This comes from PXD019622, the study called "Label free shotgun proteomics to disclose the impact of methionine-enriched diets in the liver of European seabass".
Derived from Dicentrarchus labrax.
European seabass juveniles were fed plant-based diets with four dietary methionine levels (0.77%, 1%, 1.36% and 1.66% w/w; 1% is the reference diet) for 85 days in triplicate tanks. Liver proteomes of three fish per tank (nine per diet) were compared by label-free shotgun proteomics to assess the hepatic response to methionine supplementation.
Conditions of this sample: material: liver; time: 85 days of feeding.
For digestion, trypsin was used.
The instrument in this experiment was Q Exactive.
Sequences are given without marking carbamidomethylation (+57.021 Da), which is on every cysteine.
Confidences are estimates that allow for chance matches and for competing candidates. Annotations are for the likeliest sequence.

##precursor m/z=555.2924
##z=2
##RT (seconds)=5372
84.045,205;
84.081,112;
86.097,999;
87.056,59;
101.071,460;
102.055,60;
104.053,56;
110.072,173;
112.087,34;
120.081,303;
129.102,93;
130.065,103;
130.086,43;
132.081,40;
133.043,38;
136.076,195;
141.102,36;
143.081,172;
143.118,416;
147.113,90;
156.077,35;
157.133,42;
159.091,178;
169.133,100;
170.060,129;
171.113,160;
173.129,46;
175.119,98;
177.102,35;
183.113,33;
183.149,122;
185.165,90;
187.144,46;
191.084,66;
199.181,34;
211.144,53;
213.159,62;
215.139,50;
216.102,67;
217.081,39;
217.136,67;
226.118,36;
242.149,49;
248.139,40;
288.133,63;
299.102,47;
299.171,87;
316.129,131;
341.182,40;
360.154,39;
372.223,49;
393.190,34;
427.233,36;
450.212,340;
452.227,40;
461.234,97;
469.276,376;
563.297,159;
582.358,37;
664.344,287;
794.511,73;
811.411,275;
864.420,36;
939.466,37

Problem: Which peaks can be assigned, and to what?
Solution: 175.119 (y1 +R) | 393.190 (y3 +MS) | 450.212 (y4 +G) | 563.297 (y5 +L) | 664.344 (y6 +T) | 811.411 (y7 +F) | 939.466 (y8 +Q) | 171.113 (b2 +GL) | 299.171 (b3 +Q) | 461.234 (y8-H2O 2+) | 143.118 (a2) | 187.144 (TL-CO internal) | 215.139 (TL internal) | 242.149 (LQ internal) | 84.045 (Imm-Q-NH3) | 86.097 (Imm-L/I) | 101.071 (Imm-Q) | 104.053 (Imm-M) | 112.087 (Imm-R-NH3) | 120.081 (Imm-F)

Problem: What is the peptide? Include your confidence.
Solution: GLQFTLGMSR
How sure: 99%

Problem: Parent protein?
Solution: UDP-glucose ceramide glucosyltransferase-like 1 (uggt2, A0A8C4IHV4), residues 1098 to 1107.

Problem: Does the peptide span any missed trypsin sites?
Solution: Missed cleavages: none.